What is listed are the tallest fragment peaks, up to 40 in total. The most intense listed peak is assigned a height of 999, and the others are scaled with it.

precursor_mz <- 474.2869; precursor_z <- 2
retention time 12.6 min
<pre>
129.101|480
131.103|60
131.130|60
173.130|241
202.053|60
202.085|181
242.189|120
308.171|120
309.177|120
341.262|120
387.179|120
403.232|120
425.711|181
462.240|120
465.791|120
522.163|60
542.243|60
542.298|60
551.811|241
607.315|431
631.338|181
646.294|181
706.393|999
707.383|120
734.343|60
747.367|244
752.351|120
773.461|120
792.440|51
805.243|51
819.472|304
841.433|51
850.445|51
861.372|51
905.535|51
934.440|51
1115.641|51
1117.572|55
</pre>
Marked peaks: y3 at 403.232 | y5 at 607.315 | y6 at 706.393 | y7 at 819.472 | b2 at 242.189 | b3 at 341.262 | b7 at 773.461
Plausible peptides: {"KLVGFVER": "high, 99%"}
Modifications: none | Molecular formula: C44H74N12O11 | Error: -0.8 ppm | Bond coverage: 5 of 7 | Order not shown by the fragments: G4-F5, V6-E7

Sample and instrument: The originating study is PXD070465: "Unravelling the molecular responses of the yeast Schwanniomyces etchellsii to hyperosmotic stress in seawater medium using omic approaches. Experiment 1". Recorded for this sample: organism: Schwanniomyces etchellsii; strain: CECT 11406; material: yeast cells. Enzyme used for proteolysis: trypsin. Measured on TripleTOF 6600+.